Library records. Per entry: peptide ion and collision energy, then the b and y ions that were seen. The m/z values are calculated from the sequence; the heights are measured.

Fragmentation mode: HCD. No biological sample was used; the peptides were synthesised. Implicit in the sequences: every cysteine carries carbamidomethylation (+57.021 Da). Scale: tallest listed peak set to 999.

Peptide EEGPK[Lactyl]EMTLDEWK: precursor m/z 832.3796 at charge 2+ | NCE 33
147.113 362 y(1)
259.092 136 b(2)
316.114 28 b(3)
333.192 886 y(2)
462.235 281 y(3)
577.262 579 y(4)
626.300 41 y(9)^2+
674.826 501 y(10)^2+
690.346 307 y(5)
703.337 126 y(11)^2+
742.325 32 b(6)
791.393 595 y(6)
922.434 980 y(7)
1051.476 999 y(8)
1251.593 337 y(9)
1348.645 111 y(10)
1405.667 223 y(11)

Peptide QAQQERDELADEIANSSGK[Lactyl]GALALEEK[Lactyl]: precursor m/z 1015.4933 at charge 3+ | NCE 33
200.103 231 b(2)
477.219 393 y(3)
590.303 759 y(4)
661.340 467 y(5)
707.316 350 b(12)^2+
774.424 500 y(6)
902.483 999 y(8)
1159.620 643 y(10)
1169.555 401 b(10)
1246.652 360 y(11)
1333.685 715 y(12)
1413.624 483 b(12)
1447.728 383 y(13)
1518.765 337 y(14)

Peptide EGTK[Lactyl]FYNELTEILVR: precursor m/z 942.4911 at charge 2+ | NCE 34
175.119 227 y(1)
187.071 34 b(2)
274.187 84 y(2)
288.119 17 b(3)
387.271 176 y(3)
488.235 52 b(4)
500.355 159 y(4)
629.398 99 y(5)
635.304 24 b(5)
730.446 253 y(6)
798.367 11 b(6)
843.530 311 y(7)
912.410 6 b(7)
972.572 266 y(8)
1041.452 10 b(8)
1086.615 652 y(9)
1249.679 999 y(10)
1396.747 746 y(11)
1596.863 47 y(12)

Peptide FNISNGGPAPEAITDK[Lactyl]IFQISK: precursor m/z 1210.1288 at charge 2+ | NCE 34
147.113 126 y(1)
234.145 341 y(2)
262.119 999 b(2)
347.229 181 y(3)
475.287 170 y(4)
622.356 404 y(5)
735.440 183 y(6)
935.556 336 y(7)
1050.583 115 y(8)
1136.595 318 y(21)^2+
1137.076 243 b(21)^2+
1264.715 123 y(10)
1335.752 198 y(11)
1561.847 560 y(13)

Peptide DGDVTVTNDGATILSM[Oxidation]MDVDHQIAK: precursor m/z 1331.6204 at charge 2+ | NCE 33
147.113 107 y(1)
173.056 102 b(2)
218.150 178 y(2)
288.083 999 b(3)
331.234 142 y(3)
387.151 463 b(4)
459.293 155 y(4)
488.199 460 b(5)
587.267 129 b(6)
596.352 896 y(5)
711.378 217 y(6)
810.447 223 y(7)
1056.514 159 y(9)
1245.596 193 y(23)^2+
1290.582 370 y(11)
1403.666 291 y(12)
1617.797 147 y(14)
1860.883 132 y(17)

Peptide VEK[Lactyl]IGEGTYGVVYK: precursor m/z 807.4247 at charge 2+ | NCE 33
147.113 153 y(1)
229.118 139 b(2)
310.176 218 y(2)
393.206 22 b(7)^2+
409.245 252 y(3)
429.234 961 b(3)
508.313 49 y(4)
542.318 23 b(4)
565.334 150 y(5)
693.369 11 y(12)^2+
728.383 115 b(6)
728.398 115 y(6)
785.404 52 b(7)
829.445 44 y(7)
886.452 267 b(8)
886.467 267 y(8)
1015.509 116 y(9)
1072.531 999 y(10)
1185.615 423 y(11)
1385.731 88 y(12)
1467.737 22 b(13)

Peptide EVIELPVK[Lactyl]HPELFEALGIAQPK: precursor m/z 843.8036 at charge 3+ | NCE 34
147.113 127 y(1)
229.118 869 b(2)
244.166 890 y(2)
342.202 266 b(3)
372.224 88 y(3)
399.248 14 y(8)^2+
443.261 216 y(4)
471.245 307 b(4)
537.303 34 y(10)^2+
556.345 72 y(5)
584.329 30 b(5)
613.367 284 y(6)
658.366 13 y(12)^2+
706.893 25 y(13)^2+
726.451 127 y(7)
775.422 167 y(14)^2+
797.488 146 y(8)
875.480 200 y(15)^2+
925.015 32 y(16)^2+
926.531 110 y(9)
973.541 643 y(17)^2+
1030.083 201 y(18)^2+
1073.599 118 y(10)
1079.593 13 b(19)^2+
1094.604 83 y(19)^2+
1151.146 114 y(20)^2+
1186.683 89 y(11)
1315.726 58 y(12)
1412.778 999 y(13)
1549.837 180 y(14)
1749.953 46 y(15)
1946.075 32 y(17)

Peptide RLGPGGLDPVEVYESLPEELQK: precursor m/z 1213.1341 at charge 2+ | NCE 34
147.113 86 y(1)
275.171 74 y(2)
388.255 102 y(3)
517.298 69 y(4)
546.296 128 b(11)^2+
595.830 28 b(12)^2+
677.362 27 b(13)^2+
743.393 235 y(6)
766.421 999 b(8)
863.473 27 b(9)
962.542 59 b(10)
1091.584 241 b(11)
1190.653 156 b(12)
1353.716 54 b(13)
1482.759 54 b(14)
1569.791 61 b(15)
1682.875 95 b(16)